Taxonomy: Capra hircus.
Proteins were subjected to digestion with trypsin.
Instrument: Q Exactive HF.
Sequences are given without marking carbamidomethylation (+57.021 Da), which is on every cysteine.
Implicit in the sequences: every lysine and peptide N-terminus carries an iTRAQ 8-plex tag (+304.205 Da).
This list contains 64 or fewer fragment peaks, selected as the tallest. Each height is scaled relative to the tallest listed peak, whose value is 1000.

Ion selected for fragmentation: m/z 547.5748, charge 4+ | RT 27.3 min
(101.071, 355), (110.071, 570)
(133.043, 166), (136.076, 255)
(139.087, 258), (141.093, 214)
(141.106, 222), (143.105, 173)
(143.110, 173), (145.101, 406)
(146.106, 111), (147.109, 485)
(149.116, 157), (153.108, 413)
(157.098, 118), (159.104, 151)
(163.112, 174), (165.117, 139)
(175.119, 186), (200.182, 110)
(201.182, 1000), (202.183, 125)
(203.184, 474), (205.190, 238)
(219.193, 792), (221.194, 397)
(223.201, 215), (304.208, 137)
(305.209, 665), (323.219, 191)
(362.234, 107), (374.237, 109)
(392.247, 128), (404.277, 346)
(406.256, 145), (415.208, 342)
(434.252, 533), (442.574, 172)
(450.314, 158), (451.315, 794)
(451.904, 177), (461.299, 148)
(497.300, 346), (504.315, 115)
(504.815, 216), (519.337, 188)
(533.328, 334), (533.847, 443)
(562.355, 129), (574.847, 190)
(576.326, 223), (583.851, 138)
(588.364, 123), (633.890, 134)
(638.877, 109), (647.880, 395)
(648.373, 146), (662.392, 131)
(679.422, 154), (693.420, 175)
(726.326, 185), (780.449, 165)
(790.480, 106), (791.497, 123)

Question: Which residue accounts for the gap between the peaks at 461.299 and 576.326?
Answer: gap=115.027; residue=aspartate (D); residue mass=115.027

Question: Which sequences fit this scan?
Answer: VGDKGTQLSGGQK, 0.99

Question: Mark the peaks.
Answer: 451.315 = y1 | 693.420 = y4 | 780.449 = y5 | 404.277 = b1 | 461.299 = b2 | 576.326 = b3 | 504.815 = b4^2 | 533.328 = b5^2 | 583.851 = b6^2 | 647.880 = b7^2 | 562.355 = y2-NH3 | 574.847 = b6-H2O^2 | 638.877 = b7-H2O^2 | 101.071 = imm. Q | 305.209 = whole tag

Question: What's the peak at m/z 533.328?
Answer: You are looking at b5^2 at m/z 533.328, which corresponds to the first 5 residues (VGDKG), charge 2+.

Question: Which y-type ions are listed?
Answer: y1, y4 and y5.

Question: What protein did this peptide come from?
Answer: Multidrug resistance protein 1 (MDR1, A0A888YMB6), residues 1174 to 1186; the same sequence is also encoded elsewhere (other genes: 5).

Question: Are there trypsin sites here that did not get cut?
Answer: 1 missed, following K4.